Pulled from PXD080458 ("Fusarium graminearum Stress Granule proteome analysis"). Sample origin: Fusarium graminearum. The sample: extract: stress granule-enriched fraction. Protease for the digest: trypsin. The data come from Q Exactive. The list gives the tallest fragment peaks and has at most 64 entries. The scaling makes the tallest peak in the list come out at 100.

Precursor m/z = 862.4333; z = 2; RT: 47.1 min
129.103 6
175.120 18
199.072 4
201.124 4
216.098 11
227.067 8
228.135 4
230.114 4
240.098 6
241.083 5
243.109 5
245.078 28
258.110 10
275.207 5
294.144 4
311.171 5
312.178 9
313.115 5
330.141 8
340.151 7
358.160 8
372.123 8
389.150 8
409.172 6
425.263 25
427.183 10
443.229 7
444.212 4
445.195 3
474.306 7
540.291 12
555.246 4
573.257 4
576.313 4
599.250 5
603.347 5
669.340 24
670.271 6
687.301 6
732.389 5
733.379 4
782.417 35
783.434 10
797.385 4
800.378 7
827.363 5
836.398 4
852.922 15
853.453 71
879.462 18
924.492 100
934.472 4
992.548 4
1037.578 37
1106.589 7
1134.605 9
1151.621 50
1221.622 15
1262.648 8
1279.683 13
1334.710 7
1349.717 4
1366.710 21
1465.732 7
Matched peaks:
* 175.120 = y1
* 201.124 = internal IS
* 216.098 = internal SQ
* 227.067 = b2-H2O
* 228.135 = internal NL
* 243.109 = internal QN
* 245.078 = b2
* 312.178 = y2
* 330.141 = internal SQN
* 340.151 = b3-H2O
* 358.160 = b3
* 425.263 = y3
* 427.183 = b4-H2O
* 443.229 = internal ISQN
* 444.212 = internal DISQ
* 445.195 = b4
* 540.291 = y4
* 555.246 = b5-H2O
* 573.257 = b5
* 576.313 = y10(2+)
* 669.340 = y5
* 670.271 = b6-NH3
* 687.301 = b6
* 782.417 = y6
* 800.378 = b7
* 853.453 = y7
* 924.492 = y8
* 1037.578 = y9
* 1134.605 = y10-NH3
* 1151.621 = y10
* 1262.648 = y11-NH3
* 1279.683 = y11
* 1366.710 = y12
Candidate: EDISQNLAALEDLHR 99%
PTMs: none
Chemical formula: C72H118N22O27
Monoisotopic mass: 1722.8537 Da
Matched intensity: 74%
Observed mass: 1722.852 Da